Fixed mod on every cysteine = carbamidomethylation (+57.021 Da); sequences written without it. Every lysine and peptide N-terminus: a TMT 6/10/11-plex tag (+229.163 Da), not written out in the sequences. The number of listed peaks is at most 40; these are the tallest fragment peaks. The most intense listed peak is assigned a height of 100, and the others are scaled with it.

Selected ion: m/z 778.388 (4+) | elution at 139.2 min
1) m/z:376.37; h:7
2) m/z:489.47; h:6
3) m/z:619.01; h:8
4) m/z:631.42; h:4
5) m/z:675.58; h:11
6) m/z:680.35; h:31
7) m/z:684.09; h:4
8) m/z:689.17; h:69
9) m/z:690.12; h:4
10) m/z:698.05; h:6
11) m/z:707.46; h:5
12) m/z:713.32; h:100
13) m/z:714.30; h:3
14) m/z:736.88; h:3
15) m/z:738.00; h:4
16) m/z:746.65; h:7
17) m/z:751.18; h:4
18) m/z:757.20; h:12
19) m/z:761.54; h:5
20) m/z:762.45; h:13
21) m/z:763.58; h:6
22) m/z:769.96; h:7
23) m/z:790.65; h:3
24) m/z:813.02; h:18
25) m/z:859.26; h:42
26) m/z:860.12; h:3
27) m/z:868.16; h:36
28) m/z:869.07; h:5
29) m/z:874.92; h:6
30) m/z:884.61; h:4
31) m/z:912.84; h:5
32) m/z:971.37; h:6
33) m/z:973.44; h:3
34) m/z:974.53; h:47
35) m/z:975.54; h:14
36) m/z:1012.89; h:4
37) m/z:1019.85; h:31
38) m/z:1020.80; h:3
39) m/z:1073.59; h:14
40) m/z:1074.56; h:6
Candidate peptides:
- DDGNMPDVPSHPQDPLGPSLDWLK + a sodium ion in place of a proton (+21.982 Da) (site open) | 90%
Source protein: NADH dehydrogenase [ubiquinone] 1 alpha subcomplex subunit 3 (Ndufa3, Q9CQ91)
Matched peaks:
* 376.37 = y1 +K
* 489.47 = y2 +L
* 675.58 = y3 +W
* 790.65 = y4 +D
* 859.26 = y13(2+)
* 1019.85 = y16(2+) +PSH
* 680.35 = y16(3+)
* 713.32 = y17(3+) +V
* 631.42 = b4
* 762.45 = b5 +M
* 974.53 = b7 +PD
* 1073.59 = b8 +V
* 698.05 = b11(2+) +PSH
* 763.58 = b5+i
* 975.54 = b7+i
* 1074.56 = b8+i

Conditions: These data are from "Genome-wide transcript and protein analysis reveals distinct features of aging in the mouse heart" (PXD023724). The analysed material came from Mus musculus. Sample details: strain: Diversity Outbred; material: heart; mixed in run: 10 mice of ages 6, 12 and 18 months, both sexes. Enzymatic digestion was performed using trypsin. The fragmentation method was CID, and the measurements were made on Orbitrap Fusion. Fragment masses are of low resolution, good to about 0.5 m/z.